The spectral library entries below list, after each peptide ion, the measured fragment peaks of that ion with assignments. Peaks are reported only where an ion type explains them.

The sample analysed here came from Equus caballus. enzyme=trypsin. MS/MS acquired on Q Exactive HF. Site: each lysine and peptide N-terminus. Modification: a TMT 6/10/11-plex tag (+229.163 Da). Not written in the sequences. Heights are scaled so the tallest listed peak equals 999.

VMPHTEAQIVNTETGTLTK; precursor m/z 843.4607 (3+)
110.072	62	immonium H
198.087	25	internal NT-H2O
200.103	35	internal AQ
203.102	19	internal TE-CO
213.087	18	internal TE-H2O
214.118	23	internal VN
214.155	17	internal QI-CO
216.098	48	internal NT
230.170	242	intact tag
231.097	75	internal TE
235.119	24	internal PH
242.149	15	internal QI
260.124	16	internal TGT
297.156	16	internal VNT-H2O
301.243	26	a1
302.134	38	internal TEA
315.165	18	internal VNT
327.201	15	internal IVN
329.145	18	internal EAQ
329.238	82	b1
347.699	153	b4++
376.275	280	y1
389.217	97	b5-H2O++
398.223	194	b5++
430.193	29	internal TEAQ
432.284	16	a2
453.739	175	b6-H2O++
460.279	240	b2
462.744	414	b6++
477.323	352	y2
489.257	115	b7-H2O++
498.262	604	b7++
536.245	14	internal PHTEA
553.287	139	b8-H2O++
557.331	39	b3
562.292	999	b8++
590.407	187	y3
609.828	34	b9-H2O++
618.834	241	b9++
664.305	24	internal PHTEAQ
666.395	44	a4
668.367	63	b10++
691.454	118	y4
694.390	192	b4
725.389	28	b11++
730.467	31	y5-H2O
748.476	269	y5
766.909	19	b12-H2O++
795.438	46	b5
831.514	34	y6-H2O
849.524	309	y6
896.484	16	a6
924.480	80	b6
960.555	40	y7-H2O
967.523	18	a7
978.567	124	y7
995.517	95	b7
1061.600	16	y8-H2O
1079.614	109	y8
1095.578	20	a8
1123.576	123	b8
1175.645	48	y9-H2O
1176.635	68	y9-NH3
1193.657	169	y9
1236.660	61	b9
1274.711	32	y10-H2O
1275.703	37	y10-NH3
1292.725	103	y10
1335.729	29	b10
1405.808	20	y11
1449.775	16	b11
Certainty: very high

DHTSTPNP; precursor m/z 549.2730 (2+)
110.072	479	immonium H
116.071	670	y1
212.103	999	y2-H2O
213.087	225	y2-NH3
230.114	98	y2
230.170	321	intact tag
310.140	44	y3-NH3
313.150	37	internal TPN
326.666	252	b4-H2O++
335.671	130	b4++
345.197	304	b1
386.195	55	b5++
454.261	135	a2
482.256	461	b2
555.309	74	a3
565.292	50	b3-H2O
583.303	281	b3
642.340	87	a4
652.324	156	b4-H2O
670.336	322	b4
743.389	228	a5
771.384	263	b5
982.476	67	b7
Certainty: very high

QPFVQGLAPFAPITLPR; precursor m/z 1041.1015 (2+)
175.119	59	y1
183.149	40	internal PI-CO
211.144	32	internal PI
217.134	113	internal PF-CO
228.134	40	internal VQ
230.170	751	intact tag
245.128	197	internal PF
255.145	149	y2-NH3
272.171	159	y2
285.155	44	internal VQG
294.181	79	internal PIT-H2O
299.171	103	internal QGL
312.191	80	internal PIT
316.165	102	internal APF
330.234	589	a1
344.197	81	internal PFV
358.228	999	b1
385.254	77	y3
398.240	28	internal VQGL
455.281	52	b2
472.256	59	internal PFVQ
486.304	55	y4
526.302	54	internal PFAPI
529.279	43	internal PFVQG
574.355	107	a3
602.349	176	b3
673.423	93	a4
696.440	110	y6
701.418	198	b4
767.477	40	y7
829.476	84	b5
886.497	78	b6
971.589	62	a7
999.585	119	b7
1011.597	467	y9
1032.596	73	parent-NH3++
1053.595	40	b8-NH3
1070.619	182	b8
1082.635	215	y10
1195.719	40	y11
1252.742	316	y12
1380.797	240	y13
1479.867	85	y14
1626.934	65	y15
1706.971	47	y16-NH3
1723.988	863	y16
Certainty: very high

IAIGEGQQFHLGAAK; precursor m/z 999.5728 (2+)
110.072	158	immonium H
120.081	30	immonium F
186.087	21	internal GQ
230.170	999	intact tag
257.139	19	internal FH-CO
285.135	21	internal FH
315.259	347	a1
343.254	522	b1
376.275	347	y1
386.296	82	a2
414.291	724	b2
429.302	21	y2-H2O
447.312	235	y2
499.380	89	a3
518.350	135	y3
527.375	374	b3
575.371	657	y4
584.397	140	b4
643.364	28	y10++
655.855	64	b10++
685.444	68	a5
688.455	421	y5
712.398	27	b11++
713.439	224	b5
736.395	31	y12++
740.908	65	b12++
770.460	91	b6
776.426	43	b13++
825.514	346	y6
828.456	41	y14++
828.958	48	y14++ M+1
870.524	62	a7
898.519	161	b7
972.582	177	y7
990.574	63	parent-H2O++
991.072	113	parent-NH3++
1026.577	248	b8
1083.616	35	y8-NH3
1100.641	60	y8
1145.652	65	a9
1173.646	226	b9
1211.679	20	y9-NH3
1228.700	22	y9
1282.711	80	a10
1285.722	127	y10
1310.705	203	b10
1395.808	28	a11
1414.764	31	y11
1423.789	83	b11
1454.768	19	y12-NH3
1471.785	187	y12
1480.812	49	b12
1523.853	24	a13
1551.849	49	b13
1584.870	78	y13
1622.886	38	b14
1655.906	138	y14
Certainty: very high

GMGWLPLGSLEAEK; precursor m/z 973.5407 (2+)
159.092	36	immonium W
183.149	75	internal LP-CO
211.144	53	internal LP
230.170	866	intact tag
243.133	14	internal LE
244.108	21	internal GW
259.196	40	a1
268.165	47	internal PLG
287.191	168	b1
355.197	50	internal PLGS
357.191	13	internal GWL
375.148	15	internal MGW
376.275	498	y1
390.237	134	a2
418.232	198	b2
447.258	31	a3
468.282	23	internal PLGSL
475.253	419	b3
487.308	26	y2-H2O
505.318	198	y2
576.355	325	y3
586.840	22	y9++
597.323	40	internal PLGSLE
633.337	593	a4
661.332	999	b4
687.388	27	y4-H2O
705.398	138	y4
746.421	253	a5
774.416	753	b5
818.480	80	y5
871.469	50	b6
905.513	88	y6
956.559	42	a7
962.535	221	y7
984.554	75	b7
1041.576	40	b8
1075.618	83	y8
1100.612	17	a9
1128.606	59	b9
1154.662	80	y9-H2O
1172.672	916	y9
1213.698	17	a10
1241.690	32	b10
1285.756	150	y10
1370.733	69	b11
1441.767	33	b12
1471.835	21	y11
1528.856	36	y12
1529.863	52	y12 M+1
1570.815	42	b13
1659.900	16	y13
Certainty: very high